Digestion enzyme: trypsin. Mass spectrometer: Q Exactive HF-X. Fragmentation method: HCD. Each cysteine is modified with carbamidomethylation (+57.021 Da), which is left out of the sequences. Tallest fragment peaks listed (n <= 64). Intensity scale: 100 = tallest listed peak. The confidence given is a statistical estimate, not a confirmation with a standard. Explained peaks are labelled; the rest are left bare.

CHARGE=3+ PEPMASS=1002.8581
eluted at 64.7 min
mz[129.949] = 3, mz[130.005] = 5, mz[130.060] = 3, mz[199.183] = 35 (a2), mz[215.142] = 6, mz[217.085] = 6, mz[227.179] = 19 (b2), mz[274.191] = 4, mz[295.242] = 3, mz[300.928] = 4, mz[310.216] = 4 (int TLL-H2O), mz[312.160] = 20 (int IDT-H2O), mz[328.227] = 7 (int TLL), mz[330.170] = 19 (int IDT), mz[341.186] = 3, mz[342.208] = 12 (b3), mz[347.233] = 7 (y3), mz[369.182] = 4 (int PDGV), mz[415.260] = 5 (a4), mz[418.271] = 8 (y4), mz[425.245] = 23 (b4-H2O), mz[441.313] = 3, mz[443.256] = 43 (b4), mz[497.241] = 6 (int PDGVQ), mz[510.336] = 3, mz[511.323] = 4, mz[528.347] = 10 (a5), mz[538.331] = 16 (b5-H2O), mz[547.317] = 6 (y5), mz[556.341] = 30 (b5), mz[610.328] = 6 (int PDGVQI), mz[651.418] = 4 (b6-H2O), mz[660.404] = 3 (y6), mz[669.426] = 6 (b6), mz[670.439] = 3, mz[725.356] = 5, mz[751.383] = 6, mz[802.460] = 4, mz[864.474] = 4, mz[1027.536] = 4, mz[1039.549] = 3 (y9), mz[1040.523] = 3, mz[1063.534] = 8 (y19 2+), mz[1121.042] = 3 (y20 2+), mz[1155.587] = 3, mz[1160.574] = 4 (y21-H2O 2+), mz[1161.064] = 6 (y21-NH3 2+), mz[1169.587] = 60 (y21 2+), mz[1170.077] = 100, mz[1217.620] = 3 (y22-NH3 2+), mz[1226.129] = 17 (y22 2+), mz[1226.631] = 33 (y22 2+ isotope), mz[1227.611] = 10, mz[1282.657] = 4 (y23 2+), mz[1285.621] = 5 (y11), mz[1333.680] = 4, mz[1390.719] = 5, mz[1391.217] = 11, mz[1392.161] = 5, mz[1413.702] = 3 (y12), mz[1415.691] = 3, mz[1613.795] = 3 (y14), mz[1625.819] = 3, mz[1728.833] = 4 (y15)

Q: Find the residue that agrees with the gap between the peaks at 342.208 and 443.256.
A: Measured gap 101.048 versus residue mass 101.048: a match to threonine (T).

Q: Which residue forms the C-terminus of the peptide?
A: K = lysine.

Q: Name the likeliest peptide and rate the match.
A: IIDTLLPDGVQIDAEKDMSEYIEASIK
Posterior probability: 99%

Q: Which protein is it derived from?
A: Regulatory protein MsrR (CKN69_10095, A0A5F0MC31, Carnobacterium divergens), residues 157 to 183 (shared; other genes: 1).

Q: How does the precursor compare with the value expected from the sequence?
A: m/z (calc) = 1002.8458; error = +12.3 ppm.

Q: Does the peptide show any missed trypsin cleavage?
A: 1, on the C-terminal side of K16.